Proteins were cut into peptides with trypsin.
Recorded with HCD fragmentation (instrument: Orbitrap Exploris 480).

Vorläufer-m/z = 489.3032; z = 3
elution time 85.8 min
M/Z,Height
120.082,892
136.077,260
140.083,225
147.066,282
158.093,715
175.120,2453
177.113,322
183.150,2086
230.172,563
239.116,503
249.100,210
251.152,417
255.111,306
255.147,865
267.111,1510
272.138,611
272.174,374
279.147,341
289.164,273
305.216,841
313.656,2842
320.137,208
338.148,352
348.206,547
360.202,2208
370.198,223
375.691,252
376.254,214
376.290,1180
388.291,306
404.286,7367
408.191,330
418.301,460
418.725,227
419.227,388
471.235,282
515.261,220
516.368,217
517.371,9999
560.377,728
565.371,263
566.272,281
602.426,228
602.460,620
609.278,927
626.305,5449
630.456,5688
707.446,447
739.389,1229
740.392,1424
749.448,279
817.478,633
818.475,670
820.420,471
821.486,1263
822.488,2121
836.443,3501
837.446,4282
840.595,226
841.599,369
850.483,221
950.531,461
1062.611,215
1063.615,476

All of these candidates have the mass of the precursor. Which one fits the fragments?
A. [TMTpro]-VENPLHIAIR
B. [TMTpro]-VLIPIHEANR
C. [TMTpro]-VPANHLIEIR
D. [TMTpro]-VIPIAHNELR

Answer: B
Match counts for b and y ions: 3 for A, 14 for B, 3 for C and 6 for D.

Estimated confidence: secure, 99%
Ion assignments: 158.093 [y1-NH3], 175.120 [y1], 239.116 [int HE-CO], 249.100 [int HE-H2O], 251.152 [int IH], 267.111 [int HE], 272.138 [y2-NH3], 289.164 [y2], 305.216 [cleaved tag], 313.656 [y5 2+], 320.137 [int HEA-H2O], 338.148 [int HEA], 348.206 [int PIH], 360.202 [y3], 370.198 [y6 2+], 376.290 [a1], 404.286 [b1], 418.725 [y7 2+], 471.235 [y4-H2O], 517.371 [b2], 602.460 [a3], 609.278 [y5-NH3], 626.305 [y5], 630.456 [b3], 739.389 [y6], 836.443 [y7], 840.595 [b5], 1062.611 [y9]